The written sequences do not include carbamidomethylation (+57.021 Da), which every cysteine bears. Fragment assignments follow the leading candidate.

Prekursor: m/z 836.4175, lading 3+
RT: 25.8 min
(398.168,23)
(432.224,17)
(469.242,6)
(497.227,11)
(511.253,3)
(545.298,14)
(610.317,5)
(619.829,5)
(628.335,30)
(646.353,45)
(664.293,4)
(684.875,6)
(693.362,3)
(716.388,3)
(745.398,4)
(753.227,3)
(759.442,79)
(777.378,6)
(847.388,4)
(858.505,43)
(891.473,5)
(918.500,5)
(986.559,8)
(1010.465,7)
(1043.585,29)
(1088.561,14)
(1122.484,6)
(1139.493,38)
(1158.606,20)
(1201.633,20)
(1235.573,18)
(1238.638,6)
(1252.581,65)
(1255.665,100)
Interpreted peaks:
432.224	y4
545.298	y5 +I
646.353	y6 +T
759.442	y7 +I
858.505	y8 +V
986.559	y9 +Q
1043.585	y10 +G
1158.606	y11 +D
1255.665	y12 +P
628.335	y12²⁺
684.875	y13²⁺ +L
847.388	b8
1139.493	b10 +YE
1252.581	b11 +L
1238.638	y12-NH3
619.829	y12-NH3²⁺
398.168	PDGQ internal
610.317	PDGQVI internal
Proposed sequence: [+27.9949]-SSSSVEKNYELPDGQVITIGAER
Certainty: likely, 80%
Close rivals: another sequence or form - long shot, 20%
Measured neutral mass: 2506.231 Da

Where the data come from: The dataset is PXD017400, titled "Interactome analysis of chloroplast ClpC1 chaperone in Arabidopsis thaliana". The material is from Arabidopsis thaliana. Sample conditions: material: rosette leaf, StrepTactin affinity eluate. The enzyme used for digestion was trypsin. The mass spectrometer was Q Exactive.